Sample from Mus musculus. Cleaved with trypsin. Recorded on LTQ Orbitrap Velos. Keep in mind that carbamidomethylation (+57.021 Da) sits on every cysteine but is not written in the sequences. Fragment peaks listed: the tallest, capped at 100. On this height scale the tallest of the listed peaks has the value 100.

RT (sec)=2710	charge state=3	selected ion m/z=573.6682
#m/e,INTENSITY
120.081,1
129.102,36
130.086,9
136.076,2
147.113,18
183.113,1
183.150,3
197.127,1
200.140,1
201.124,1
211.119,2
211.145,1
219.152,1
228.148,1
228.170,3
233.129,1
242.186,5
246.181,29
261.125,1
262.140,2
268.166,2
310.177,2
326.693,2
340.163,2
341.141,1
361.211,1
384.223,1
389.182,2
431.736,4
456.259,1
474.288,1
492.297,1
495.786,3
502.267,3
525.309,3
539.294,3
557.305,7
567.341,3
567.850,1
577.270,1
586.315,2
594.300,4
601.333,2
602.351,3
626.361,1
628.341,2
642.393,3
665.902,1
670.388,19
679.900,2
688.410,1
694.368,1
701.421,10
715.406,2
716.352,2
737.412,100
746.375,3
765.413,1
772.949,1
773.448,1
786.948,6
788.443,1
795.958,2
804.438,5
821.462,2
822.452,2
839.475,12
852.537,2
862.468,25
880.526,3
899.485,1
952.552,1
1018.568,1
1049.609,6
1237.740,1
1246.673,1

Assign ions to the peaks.
129.102 y1-18; 130.086 y1-17; 147.113 y1; 183.113 int(VT-18); 183.150 int(LP-28); 201.124 int(VT); 211.119 b2-17; 211.145 int(LP); 228.148 b2; 228.170 y2-18; 246.181 y2; 326.693 b6-18^2; 340.163 b3-17; 361.211 y3; 384.223 b7^2; 456.259 b4; 525.309 y9^2; 539.294 b5-18; 557.305 b5; 567.341 b10^2; 586.315 y5; 594.300 int(PRPQD); 642.393 a6; 670.388 b6; 679.900 b12^2; 737.412 b13^2; 786.948 b14^2; 821.462 y7-18; 822.452 y7-17; 839.475 y7; 880.526 b8; 952.552 y8; 1049.609 y9

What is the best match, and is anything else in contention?
AREVTLPLPRPQDVK [almost certain]

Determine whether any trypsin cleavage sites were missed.
n = 1; after R2.